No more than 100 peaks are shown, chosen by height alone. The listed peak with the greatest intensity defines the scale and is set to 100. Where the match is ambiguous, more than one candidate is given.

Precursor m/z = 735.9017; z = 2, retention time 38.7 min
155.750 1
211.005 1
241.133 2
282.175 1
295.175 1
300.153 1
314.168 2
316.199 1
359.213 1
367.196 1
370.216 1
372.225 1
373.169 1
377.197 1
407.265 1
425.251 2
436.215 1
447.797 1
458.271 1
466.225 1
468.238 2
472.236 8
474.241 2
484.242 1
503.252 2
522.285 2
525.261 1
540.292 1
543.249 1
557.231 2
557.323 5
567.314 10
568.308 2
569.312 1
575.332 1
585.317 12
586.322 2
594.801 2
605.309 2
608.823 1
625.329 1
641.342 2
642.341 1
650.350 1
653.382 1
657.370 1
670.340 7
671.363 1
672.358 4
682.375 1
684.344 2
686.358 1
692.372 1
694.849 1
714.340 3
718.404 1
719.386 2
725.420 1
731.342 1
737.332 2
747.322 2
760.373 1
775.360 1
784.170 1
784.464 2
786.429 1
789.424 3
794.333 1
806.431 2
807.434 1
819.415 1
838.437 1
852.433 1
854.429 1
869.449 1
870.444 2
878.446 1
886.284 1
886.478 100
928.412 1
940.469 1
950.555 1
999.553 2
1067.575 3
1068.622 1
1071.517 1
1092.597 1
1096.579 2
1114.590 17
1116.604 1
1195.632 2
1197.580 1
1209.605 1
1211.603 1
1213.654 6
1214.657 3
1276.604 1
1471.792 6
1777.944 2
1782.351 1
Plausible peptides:
1) GTVVDIPALVEAMR | good
Mods: none; Elemental formula: C64H111N17O20S; Precursor error: -1.6 ppm; Share of listed intensity explained: 60%; Backbone bonds with an ion: 7 of 13; From protein: 2-oxoglutarate reductase (PDIGIT_LOCUS6385, A0A9W4UEP3); Protein positions: 303-316; Species: Periconia digitata; Measured neutral mass: 1469.789 Da; Order taken from the database: G1-V3, A8-L9, V10-E11, A12-R14
Fragment ions:
300.153	VEA internal
314.168	VVD internal
377.197	y3
472.236	b5
557.323	a6
567.314	b6-H2O
585.317	b6
586.322	b6 isotope
605.309	y5
682.375	b7
789.424	y7
869.449	y8-NH3
886.478	y8
999.553	y9
1096.579	y10-H2O
1114.590	y10
1195.632	y11-H2O
1213.654	y11
1214.657	y11 isotope

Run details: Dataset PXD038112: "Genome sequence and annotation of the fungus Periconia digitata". The sample derives from Periconia digitata. The sample: strain: Y3 (CNCM I-4278); material: mycelium. Protease for the digest: trypsin. The spectra were recorded on timsTOF Pro.